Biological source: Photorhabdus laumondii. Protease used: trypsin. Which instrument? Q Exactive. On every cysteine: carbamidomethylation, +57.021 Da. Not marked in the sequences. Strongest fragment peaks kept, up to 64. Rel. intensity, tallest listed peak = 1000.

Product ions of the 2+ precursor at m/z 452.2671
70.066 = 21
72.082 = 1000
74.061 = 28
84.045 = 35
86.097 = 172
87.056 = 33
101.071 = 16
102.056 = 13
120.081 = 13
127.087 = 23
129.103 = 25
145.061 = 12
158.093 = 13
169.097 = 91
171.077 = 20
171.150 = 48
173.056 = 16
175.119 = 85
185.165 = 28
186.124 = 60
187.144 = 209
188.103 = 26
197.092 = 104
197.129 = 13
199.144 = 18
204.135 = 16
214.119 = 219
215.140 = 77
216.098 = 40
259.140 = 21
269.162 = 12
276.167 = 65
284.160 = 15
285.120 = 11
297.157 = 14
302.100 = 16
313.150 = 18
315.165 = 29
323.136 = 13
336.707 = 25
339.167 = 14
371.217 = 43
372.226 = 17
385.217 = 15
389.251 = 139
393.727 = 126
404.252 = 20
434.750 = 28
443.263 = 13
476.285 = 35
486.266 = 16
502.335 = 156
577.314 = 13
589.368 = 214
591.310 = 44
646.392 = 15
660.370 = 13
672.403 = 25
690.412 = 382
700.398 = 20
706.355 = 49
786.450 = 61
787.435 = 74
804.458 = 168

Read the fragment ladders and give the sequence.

In neutral form, the 2+ precursor at m/z 452.2671 has a mass of 902.520 Da.

Series: y; read from: C-terminus; start: water plus a proton (19.018):
y1 175.119: +156.101 = R
y2 276.167: +101.048 = T
y3 389.251: +113.084 = L/I
y4 502.335: +113.084 = L/I
y5 589.368: +87.033 = S
y6 690.412: +101.044 = T
y7 804.458: +114.046 = N
Taking the last y ion from MH+ leaves 99.07 = V

b series from the N-terminal end, starting value H+ (1.007):
b2 214.119: +213.112 = a gap that fits G + R, or N + V (order open)
b3 315.165: +101.046 = T

VNTSLLTR matches; calculated mass 902.519 Da. Note that the steps do not separate L from I.

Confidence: 99%
Fragment annotation:
175.119: y1+
276.167: y2+
389.251: y3+
502.335: y4+
589.368: y5+
690.412: y6+
804.458: y7+
214.119: b2+
315.165: b3+
158.093: y1-NH3+
259.140: y2-NH3+
372.226: y3-NH3+
672.403: y6-H2O+
336.707: y6-H2O++
786.450: y7-H2O+
787.435: y7-NH3+
393.727: y7-H2O++
197.092: b2-NH3+
297.157: b3-H2O+
186.124: a2+
443.263: precursor-H2O++
187.144: int(LT-CO)
188.103: int(NT-CO)
197.129: int(LT-H2O)
215.140: int(LT)
216.098: int(NT)
72.082: V immonium
74.061: T immonium
86.097: L/I immonium
87.056: N immonium